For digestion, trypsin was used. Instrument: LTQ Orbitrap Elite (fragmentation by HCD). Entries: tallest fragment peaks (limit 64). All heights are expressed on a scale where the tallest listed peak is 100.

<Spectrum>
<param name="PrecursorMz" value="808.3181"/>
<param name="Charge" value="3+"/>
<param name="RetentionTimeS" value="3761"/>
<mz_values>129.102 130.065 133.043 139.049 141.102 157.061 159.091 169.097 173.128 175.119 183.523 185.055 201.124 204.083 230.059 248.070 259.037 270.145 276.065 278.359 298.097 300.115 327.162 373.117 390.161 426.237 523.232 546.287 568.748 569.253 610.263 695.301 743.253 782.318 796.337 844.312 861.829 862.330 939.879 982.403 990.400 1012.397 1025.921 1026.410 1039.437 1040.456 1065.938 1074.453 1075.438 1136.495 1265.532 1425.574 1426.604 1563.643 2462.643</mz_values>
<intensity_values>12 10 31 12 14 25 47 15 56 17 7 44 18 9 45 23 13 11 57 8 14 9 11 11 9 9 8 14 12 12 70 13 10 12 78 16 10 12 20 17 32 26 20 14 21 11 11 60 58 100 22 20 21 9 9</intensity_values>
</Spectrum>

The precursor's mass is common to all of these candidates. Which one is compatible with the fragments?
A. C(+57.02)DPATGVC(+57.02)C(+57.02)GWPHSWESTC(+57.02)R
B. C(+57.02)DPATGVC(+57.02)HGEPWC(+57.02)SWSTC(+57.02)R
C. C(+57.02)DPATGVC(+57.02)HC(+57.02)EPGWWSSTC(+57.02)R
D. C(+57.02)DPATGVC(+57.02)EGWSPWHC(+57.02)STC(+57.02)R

C(+57.02)DPATGVC(+57.02)HC(+57.02)EPGWWSSTC(+57.02)R, listed as C.

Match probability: 0.99
Fragment annotation: y9 = 1136.495; y6 = 796.337; y5 = 610.263; y18(2+) = 1074.453; b2 = 276.065; imm. W = 159.091; y16(2+) = 990.400; a1 = 133.043; a2 = 248.070; y10 = 1265.532; y8 = 1039.437; y15(2+) = 939.879; y11 = 1425.574; y17(2+) = 1025.921; y7 = 982.403; y1 = 175.119; internal PA = 169.097; internal C(+57.02)H = 298.097; internal PA-CO = 141.102; y9(2+) isotope = 569.253; y13(2+) isotope = 862.330; y9(2+) = 568.748; b3 = 373.117; internal PAT = 270.145; y18-NH3(2+) = 1065.938; y13(2+) = 861.829; internal PATGV = 426.237; y6-NH3(2+) = 390.161; y4 = 523.232